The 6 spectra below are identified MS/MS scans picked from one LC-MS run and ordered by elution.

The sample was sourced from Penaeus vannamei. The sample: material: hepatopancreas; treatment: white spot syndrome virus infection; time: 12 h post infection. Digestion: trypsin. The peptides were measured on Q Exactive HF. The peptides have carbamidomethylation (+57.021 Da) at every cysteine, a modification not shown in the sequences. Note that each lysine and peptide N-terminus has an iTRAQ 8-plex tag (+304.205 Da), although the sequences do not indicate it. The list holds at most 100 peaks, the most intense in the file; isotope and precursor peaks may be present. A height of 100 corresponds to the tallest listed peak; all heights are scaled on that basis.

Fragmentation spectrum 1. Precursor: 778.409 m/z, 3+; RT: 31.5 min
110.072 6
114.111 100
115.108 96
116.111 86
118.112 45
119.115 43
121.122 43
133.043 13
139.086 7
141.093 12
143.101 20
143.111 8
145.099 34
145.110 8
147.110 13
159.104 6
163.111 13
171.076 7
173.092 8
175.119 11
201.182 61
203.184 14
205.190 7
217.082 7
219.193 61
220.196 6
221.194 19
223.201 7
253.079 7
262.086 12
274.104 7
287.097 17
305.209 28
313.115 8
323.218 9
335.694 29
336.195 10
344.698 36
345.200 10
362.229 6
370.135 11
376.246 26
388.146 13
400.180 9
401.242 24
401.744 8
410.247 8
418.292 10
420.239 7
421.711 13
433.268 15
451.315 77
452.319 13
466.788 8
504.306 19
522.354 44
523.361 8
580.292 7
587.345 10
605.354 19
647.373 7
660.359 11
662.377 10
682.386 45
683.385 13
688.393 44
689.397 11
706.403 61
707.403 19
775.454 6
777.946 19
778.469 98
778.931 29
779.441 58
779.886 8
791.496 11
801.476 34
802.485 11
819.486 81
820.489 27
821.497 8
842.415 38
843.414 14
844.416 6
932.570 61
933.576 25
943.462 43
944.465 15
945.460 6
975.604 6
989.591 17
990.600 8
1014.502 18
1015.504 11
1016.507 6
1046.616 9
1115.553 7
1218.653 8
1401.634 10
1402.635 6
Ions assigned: y1 +K at 451.32; y2 +A at 522.35; y3 +C at 682.39; y4 +C at 842.42; y4++ at 421.71; y5 +T at 943.46; y6 +A at 1014.50; y7 +T at 1115.55; y11 at 1401.63; b1 +A at 376.25; b2 +G at 433.27; b3 +A at 504.31; b4 +T at 605.35; b5 +T at 706.40; b6 +I at 819.49; b7 +I at 932.57; b8 +G at 989.59; b9 +G at 1046.62; b11 +GD at 1218.65; b4-H2O at 587.35; b5-H2O at 688.39; b6-H2O at 801.48; a6 at 791.50; internal-AT at 173.09; internal-DT at 217.08; internal-TC at 262.09; internal-GDT at 274.10; internal-GGGD at 287.10; imm. C(cam) at 133.04; tag ion at 305.21; reporter at 114.11; reporter at 115.11; reporter at 116.11; reporter at 118.11; reporter at 119.12; reporter at 121.12; y1 isotope at 452.32; y2 isotope at 523.36; y3 isotope at 683.39; b5-H2O isotope at 689.40; b5 isotope at 707.40; b6-H2O isotope at 802.49; b6 isotope at 820.49; b6 2nd isotope at 821.50; y4 isotope at 843.41; y4 2nd isotope at 844.42; b7 isotope at 933.58; y5 isotope at 944.47; y5 2nd isotope at 945.46; b8 isotope at 990.60; y6 isotope at 1015.50; y6 2nd isotope at 1016.51; y11 isotope at 1402.64
Proposed peptide: AGATTIIGGGDTATCCAK
Probability correct: 99%
Backbone bonds with an ion: 16 of 17

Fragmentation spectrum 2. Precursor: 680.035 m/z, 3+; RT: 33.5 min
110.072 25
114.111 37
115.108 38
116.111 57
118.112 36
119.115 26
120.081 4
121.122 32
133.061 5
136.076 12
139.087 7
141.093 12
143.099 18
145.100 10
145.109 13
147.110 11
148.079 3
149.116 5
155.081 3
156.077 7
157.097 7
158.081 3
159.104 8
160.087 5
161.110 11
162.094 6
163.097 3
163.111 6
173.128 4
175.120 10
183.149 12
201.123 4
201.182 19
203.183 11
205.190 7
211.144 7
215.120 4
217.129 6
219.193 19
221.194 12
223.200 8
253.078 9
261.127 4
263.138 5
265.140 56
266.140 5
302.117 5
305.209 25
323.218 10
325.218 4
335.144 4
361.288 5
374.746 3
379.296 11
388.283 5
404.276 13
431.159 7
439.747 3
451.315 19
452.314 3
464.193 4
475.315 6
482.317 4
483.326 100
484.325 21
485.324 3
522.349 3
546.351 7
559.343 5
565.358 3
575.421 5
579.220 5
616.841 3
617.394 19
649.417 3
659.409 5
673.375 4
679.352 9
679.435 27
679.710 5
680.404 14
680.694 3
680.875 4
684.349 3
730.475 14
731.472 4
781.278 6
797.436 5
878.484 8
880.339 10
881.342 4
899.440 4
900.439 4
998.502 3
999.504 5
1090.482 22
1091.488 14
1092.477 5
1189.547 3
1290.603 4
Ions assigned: y1 +K at 451.32; y2 +N at 565.36; y5 +PTD at 878.48; y5++ at 439.75; b1 +V at 404.28; b2 +A at 475.32; b3 +A at 546.35; b4 +A at 617.39; b5 +L at 730.48; y9-H2O at 1290.60; tag ion at 305.21; reporter at 114.11; reporter at 115.11; reporter at 116.11; reporter at 118.11; reporter at 119.12; reporter at 121.12; y1 isotope at 452.31; b5 isotope at 731.47
Proposed peptide: VAAALPGM[Oxidation]EPTDNK
Probability correct: 90%
Backbone bonds with an ion: 8 of 13

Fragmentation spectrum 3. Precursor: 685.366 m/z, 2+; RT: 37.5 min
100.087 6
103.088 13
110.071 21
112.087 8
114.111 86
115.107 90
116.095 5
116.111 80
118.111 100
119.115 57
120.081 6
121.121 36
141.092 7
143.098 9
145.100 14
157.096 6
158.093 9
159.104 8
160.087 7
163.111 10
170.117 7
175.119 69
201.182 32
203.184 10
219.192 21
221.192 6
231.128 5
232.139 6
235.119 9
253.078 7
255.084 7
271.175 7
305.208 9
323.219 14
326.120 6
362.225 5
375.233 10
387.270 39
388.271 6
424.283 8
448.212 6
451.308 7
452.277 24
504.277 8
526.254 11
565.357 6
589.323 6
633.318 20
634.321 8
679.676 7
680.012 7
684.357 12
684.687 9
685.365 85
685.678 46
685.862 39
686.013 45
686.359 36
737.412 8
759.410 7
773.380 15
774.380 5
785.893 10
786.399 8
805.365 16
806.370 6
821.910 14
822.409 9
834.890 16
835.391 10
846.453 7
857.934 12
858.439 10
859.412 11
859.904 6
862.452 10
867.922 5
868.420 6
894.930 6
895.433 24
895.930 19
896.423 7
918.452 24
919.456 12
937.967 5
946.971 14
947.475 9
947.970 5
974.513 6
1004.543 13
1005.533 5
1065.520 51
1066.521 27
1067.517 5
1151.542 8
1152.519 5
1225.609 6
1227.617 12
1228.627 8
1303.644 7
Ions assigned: y1 +R at 175.12; y3 +TV at 375.23; y4 +E at 504.28; y5 +E at 633.32; y7 +GD at 805.37; y8 +L at 918.45; b1 +F at 452.28; b2 +L at 565.36; b4 +GD at 737.41; y1-NH3 at 158.09; a1 at 424.28; parent++ at 685.37; imm. R-NH3 at 112.09; reporter at 114.11; reporter at 115.11; reporter at 116.11; reporter at 118.11; reporter at 119.12; reporter at 121.12; y5 isotope at 634.32; parent++ isotope at 685.86; parent++ 2nd isotope at 686.36; y7 isotope at 806.37; y8 isotope at 919.46
Proposed peptide: FLGDEETVR
Probability correct: 99%
Backbone bonds with an ion: 6 of 8

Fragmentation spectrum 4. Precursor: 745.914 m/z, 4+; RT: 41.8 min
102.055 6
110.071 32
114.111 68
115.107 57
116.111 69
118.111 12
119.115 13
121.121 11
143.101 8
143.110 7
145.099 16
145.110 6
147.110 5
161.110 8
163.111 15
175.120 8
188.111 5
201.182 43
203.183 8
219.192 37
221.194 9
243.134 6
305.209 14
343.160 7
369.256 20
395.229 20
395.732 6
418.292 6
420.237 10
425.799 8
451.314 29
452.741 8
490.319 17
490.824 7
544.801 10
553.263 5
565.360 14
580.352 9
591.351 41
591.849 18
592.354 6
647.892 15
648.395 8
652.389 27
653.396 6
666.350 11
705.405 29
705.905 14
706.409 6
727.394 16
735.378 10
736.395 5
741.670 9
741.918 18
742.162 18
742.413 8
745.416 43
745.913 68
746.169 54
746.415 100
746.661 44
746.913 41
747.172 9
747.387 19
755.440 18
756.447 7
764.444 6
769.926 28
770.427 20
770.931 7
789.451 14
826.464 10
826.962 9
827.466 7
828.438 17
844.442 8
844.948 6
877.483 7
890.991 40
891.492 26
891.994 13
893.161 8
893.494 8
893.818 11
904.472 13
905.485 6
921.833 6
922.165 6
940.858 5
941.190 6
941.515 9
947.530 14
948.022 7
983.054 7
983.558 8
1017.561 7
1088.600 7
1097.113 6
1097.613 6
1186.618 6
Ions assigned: y1 +K at 451.31; y2 +N at 565.36; y3 +S at 652.39; y4 +H at 789.45; y4++ at 395.23; y5 +D at 904.47; y5++ at 452.74; y6 +L at 1017.56; y7 +A at 1088.60; y7++ at 544.80; b1++ +K at 369.26; b2++ +L at 425.80; b3++ +E at 490.32; b5++ +SD at 591.35; b6++ +I at 647.89; parent-NH3++++ at 741.67; internal-DIN at 343.16; imm. E at 102.06; imm. H at 110.07; tag ion at 305.21; reporter at 114.11; reporter at 115.11; reporter at 116.11; reporter at 118.11; reporter at 119.12; reporter at 121.12; y4++ isotope at 395.73; b3++ isotope at 490.82; b5++ isotope at 591.85; b5++ 2nd isotope at 592.35; b6++ isotope at 648.40; y3 isotope at 653.40; parent-NH3++++ isotope at 741.92; parent-NH3++++ 2nd isotope at 742.16; parent-NH3++++ 3rd isotope at 742.41
Proposed peptide: KLESDINELEIALDHSNK
Probability correct: 90%
Backbone bonds with an ion: 12 of 17

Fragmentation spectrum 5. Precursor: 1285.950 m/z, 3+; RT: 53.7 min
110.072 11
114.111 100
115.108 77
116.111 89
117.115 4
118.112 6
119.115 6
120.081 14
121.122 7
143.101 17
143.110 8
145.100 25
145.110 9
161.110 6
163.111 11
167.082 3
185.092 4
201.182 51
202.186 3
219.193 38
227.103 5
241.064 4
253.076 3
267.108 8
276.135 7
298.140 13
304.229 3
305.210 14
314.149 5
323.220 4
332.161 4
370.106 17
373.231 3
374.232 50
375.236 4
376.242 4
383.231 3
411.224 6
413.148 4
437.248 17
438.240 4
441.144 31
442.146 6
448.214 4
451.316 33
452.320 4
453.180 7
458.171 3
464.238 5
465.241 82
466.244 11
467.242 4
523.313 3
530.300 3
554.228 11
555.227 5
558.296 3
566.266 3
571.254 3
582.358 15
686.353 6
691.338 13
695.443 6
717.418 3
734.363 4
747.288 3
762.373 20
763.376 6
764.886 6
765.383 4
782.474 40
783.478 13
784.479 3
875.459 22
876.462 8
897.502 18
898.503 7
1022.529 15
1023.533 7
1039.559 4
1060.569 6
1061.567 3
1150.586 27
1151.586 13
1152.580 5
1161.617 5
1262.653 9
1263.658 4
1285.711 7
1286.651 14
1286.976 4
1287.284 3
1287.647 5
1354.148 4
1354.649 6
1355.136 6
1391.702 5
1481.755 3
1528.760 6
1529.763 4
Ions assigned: y1 +K at 451.32; y2 +M at 582.36; y3 +I at 695.44; y4 +S at 782.47; b1 +C at 465.24; b3 +PE at 691.34; b4 +A at 762.37; b5 +L at 875.46; b6 +F at 1022.53; b7 +Q at 1150.59; y4-NH3++ at 383.23; a1 at 437.25; internal-PEA at 298.14; internal-PSF-H2O at 314.15; internal-PSF at 332.16; internal-PEAL at 411.22; internal-PEALFQ at 686.35; imm. H at 110.07; tag ion at 305.21; reporter at 114.11; reporter at 115.11; reporter at 116.11; reporter at 117.12; reporter at 118.11; reporter at 119.12; reporter at 121.12; y1 isotope at 452.32; b1 isotope at 466.24; b4 isotope at 763.38; y4 isotope at 783.48; y4 2nd isotope at 784.48; b5 isotope at 876.46; b6 isotope at 1023.53; b7 isotope at 1151.59; b7 2nd isotope at 1152.58
Proposed peptide: CPEALFQPSFLGMESCGIHETTYNSIMK
Probability correct: 90%
Backbone bonds with an ion: 10 of 27

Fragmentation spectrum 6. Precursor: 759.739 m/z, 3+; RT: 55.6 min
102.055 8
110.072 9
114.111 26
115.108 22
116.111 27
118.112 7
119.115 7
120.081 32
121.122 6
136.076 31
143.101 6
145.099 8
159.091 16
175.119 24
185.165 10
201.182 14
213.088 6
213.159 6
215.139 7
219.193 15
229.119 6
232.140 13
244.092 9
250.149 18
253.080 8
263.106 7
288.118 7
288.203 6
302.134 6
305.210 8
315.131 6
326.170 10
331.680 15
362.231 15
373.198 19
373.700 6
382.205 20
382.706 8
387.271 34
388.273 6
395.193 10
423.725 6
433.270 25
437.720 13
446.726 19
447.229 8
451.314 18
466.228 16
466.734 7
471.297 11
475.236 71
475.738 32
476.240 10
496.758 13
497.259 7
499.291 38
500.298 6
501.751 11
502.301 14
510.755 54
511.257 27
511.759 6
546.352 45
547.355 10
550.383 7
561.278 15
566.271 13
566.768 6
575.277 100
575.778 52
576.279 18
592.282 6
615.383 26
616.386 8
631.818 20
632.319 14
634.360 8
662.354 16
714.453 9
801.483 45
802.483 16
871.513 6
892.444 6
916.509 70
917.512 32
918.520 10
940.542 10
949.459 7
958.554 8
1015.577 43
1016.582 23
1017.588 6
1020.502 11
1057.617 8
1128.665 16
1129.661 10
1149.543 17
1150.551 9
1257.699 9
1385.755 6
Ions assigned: y1 +R at 175.12; y2 +I at 288.20; y3 +V at 387.27; y4 +D at 502.30; y5 +L at 615.38; y6 +V at 714.45; y7 +S at 801.48; y8 +D at 916.51; y9 +V at 1015.58; y10 +L at 1128.67; y11 +E at 1257.70; y13 +GA at 1385.76; b1 +G at 362.23; b2 +H at 499.29; b2++ at 250.15; b3 +Y at 662.35; b3++ at 331.68; b4++ +T at 382.21; b5 +E at 892.44; b5++ at 446.73; b6 +G at 949.46; b6++ at 475.24; b7 +A at 1020.50; b7++ at 510.76; b8 +E at 1149.54; b8++ at 575.28; b9++ +L at 631.82; b4-H2O++ at 373.20; b5-H2O++ at 437.72; b6-H2O++ at 466.23; b7-H2O++ at 501.75; b8-H2O++ at 566.27; a2 at 471.30; a3 at 634.36; internal-LV-CO at 185.17; internal-LV at 213.16; internal-LD at 229.12; internal-TEG at 288.12; internal-VDS at 302.13; imm. E at 102.06; imm. H at 110.07; imm. Y at 136.08; tag ion at 305.21; reporter at 114.11; reporter at 115.11; reporter at 116.11; reporter at 118.11; reporter at 119.12; reporter at 121.12; b4-H2O++ isotope at 373.70; b4++ isotope at 382.71; y3 isotope at 388.27; b5++ isotope at 447.23; b6-H2O++ isotope at 466.73; b6++ isotope at 475.74; b6++ 2nd isotope at 476.24; b2 isotope at 500.30; b7++ isotope at 511.26; b7++ 2nd isotope at 511.76; b8-H2O++ isotope at 566.77; b8++ isotope at 575.78; b8++ 2nd isotope at 576.28; y5 isotope at 616.39; b9++ isotope at 632.32; y7 isotope at 802.48; y8 isotope at 917.51; y8 2nd isotope at 918.52; y9 isotope at 1016.58; y9 2nd isotope at 1017.59; y10 isotope at 1129.66; b8 isotope at 1150.55
Proposed peptide: GHYTEGAELVDSVLDVIR
Probability correct: 99%
Backbone bonds with an ion: 17 of 17